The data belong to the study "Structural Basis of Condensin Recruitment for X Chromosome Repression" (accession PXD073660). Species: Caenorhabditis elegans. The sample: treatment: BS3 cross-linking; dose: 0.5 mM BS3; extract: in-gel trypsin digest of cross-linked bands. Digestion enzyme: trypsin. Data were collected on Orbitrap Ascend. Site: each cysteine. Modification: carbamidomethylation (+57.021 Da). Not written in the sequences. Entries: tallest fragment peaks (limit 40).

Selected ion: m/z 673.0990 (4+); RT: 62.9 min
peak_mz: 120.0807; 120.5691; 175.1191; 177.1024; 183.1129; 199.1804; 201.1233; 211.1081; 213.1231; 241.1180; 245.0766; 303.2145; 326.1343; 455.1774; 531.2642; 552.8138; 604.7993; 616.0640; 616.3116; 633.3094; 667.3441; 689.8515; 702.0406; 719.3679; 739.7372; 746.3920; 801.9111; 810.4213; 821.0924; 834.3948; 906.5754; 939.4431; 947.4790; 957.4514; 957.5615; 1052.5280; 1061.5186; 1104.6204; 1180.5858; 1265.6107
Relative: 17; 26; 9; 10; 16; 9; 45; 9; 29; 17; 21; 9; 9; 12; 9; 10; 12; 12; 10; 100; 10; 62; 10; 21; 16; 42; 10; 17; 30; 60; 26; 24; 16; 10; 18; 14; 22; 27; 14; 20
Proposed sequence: EVDEIN(deam)KQLQLLGFNIDADTEKR
Certainty: 0.65
Competing matches: EVDEINKQ(deam)LQLLGFNIDADTEKR (0.35)
Species: Caenorhabditis elegans
Neutral mass: 2688.367 Da
Fragment matches for the leading candidate:
imm(F): 120.0807
y1: 175.1191
a2: 201.1233
b2-H2O: 211.1081
int. DE: 245.0766
y2: 303.2145
b3-H2O: 326.1343
b4-H2O: 455.1774
y9^2+: 531.2642
y10^2+: 604.7993
y11^2+: 633.3094
y12^2+: 689.8515
y18^3+: 702.0406
y6: 719.3679
y19^3+: 739.7372
y13^2+: 746.3920
y14-NH3^2+: 801.9111
y14^2+: 810.4213
y21^3+: 821.0924
y7: 834.3948
b8-H2O: 939.4431
y8: 947.4790
b8: 957.4514
b9-H2O: 1052.5280
y9: 1061.5186
b10-H2O: 1180.5858
y11: 1265.6107